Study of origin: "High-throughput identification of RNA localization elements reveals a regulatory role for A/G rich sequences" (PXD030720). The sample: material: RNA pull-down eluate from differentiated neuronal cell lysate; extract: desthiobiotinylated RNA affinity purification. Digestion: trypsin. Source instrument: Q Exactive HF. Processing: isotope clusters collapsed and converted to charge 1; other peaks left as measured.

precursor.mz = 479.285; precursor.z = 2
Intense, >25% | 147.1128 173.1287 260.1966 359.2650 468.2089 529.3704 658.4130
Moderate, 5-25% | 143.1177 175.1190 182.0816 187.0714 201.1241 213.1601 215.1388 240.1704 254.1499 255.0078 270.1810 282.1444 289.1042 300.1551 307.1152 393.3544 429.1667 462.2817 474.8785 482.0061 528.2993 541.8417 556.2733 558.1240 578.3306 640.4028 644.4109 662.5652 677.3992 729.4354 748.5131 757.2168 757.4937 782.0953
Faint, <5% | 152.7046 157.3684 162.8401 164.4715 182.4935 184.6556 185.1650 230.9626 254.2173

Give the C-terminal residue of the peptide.
The residue is lysine (K).

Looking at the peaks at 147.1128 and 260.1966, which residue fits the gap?
The residue matching the gap of 113.0838 is leucine or isoleucine (L/I), residue mass 113.0841.

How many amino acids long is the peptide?
Residues: 9.

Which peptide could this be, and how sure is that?
EGLEGLVLK 99%

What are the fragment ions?
147.1128 is y1, 185.1650 is internal LV-28, 187.0714 is b2, 213.1601 is internal LV, 260.1966 is y2, 270.1810 is internal GLV, 282.1444 is b3-18, 300.1551 is b3, 359.2650 is y3, 468.2089 is b5-18, 529.3704 is y5, 640.4028 is y6-18, 658.4130 is y6